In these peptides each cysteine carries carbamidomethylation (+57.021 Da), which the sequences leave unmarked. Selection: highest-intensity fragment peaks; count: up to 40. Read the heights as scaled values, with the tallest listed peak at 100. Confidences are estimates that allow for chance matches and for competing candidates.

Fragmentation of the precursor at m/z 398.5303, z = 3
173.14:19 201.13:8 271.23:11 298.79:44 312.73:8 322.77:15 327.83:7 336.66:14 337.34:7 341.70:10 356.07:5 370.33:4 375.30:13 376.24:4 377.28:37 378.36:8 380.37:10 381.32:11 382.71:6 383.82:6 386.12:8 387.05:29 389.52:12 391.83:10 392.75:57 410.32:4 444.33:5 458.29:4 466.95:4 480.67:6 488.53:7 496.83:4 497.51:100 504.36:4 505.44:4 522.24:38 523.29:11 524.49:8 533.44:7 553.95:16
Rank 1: SLRSPMM(ox)NNK
Probability: 0.98
Modified residues: oxidation on M7
Chemical formula: C47H84N16O16S2
Bonds covered: 6 of 9
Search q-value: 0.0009
Measured neutral mass: 1192.569 Da
Residues the ladder does not order: R3-S4, N8-K10
What each peak is:
173.14	a(2)
201.13	b(2)
271.23	b(5) 2+
336.66	b(6) 2+
375.30	y(3)
376.24	y(3) M+1
392.75	precursor-H2O 3+
444.33	b(4)
497.51	y(8) 2+
522.24	y(4)
523.29	y(4) M+1
553.95	y(9) 2+

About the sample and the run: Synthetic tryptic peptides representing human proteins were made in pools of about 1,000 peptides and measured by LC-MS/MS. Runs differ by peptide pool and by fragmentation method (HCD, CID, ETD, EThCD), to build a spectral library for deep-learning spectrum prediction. Experimental condition: run type: standard; material: synthetic tryptic peptide pool. For these measurements the instrument was Orbitrap Fusion ETD and fragmentation was done by CID. Fragment tolerance: 0.5 m/z. Source: synthetic peptides.